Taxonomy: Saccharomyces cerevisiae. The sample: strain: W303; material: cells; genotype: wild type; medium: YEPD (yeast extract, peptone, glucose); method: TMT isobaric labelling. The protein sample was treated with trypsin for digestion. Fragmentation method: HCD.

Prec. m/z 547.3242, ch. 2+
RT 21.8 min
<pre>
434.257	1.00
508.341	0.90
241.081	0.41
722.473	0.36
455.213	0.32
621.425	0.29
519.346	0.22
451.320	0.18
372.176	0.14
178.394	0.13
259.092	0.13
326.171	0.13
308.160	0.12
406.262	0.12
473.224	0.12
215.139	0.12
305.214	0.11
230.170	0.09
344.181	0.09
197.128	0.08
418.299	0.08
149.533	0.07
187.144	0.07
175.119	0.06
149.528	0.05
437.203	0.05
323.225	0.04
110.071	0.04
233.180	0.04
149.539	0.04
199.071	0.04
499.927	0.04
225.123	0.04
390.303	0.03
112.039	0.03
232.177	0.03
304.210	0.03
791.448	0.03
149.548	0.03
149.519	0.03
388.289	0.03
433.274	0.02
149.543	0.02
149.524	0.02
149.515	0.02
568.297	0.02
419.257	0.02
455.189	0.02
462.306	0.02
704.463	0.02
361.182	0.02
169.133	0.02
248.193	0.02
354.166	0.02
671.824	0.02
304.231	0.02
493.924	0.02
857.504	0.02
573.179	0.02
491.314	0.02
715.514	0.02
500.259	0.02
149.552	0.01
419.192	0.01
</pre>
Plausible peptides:
1. (ac)-SEITLGK(tmtpro) [near certain, 99%]
Mods: acetylation on the N-terminus and a TMTpro tag on K7
Elemental formula: C42[13C]7H85N9[15N]2O16
Monoisotopic mass: 1092.6351 Da
Precursor error: -1.2 ppm
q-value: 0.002
Residues whose order the peaks leave open: S1-E2
Peak labels:
451.32 → y1
508.34 → y2
621.43 → y3
722.47 → y4
259.09 → b2
372.18 → b3
473.22 → b4
491.31 → y2-NH3
704.46 → y4-H2O
241.08 → b2-H2O
354.17 → b3-H2O
455.21 → b4-H2O
568.30 → b5-H2O
344.18 → a3
187.14 → IT-CO internal
197.13 → IT-H2O internal
215.14 → IT internal
305.21 → whole tag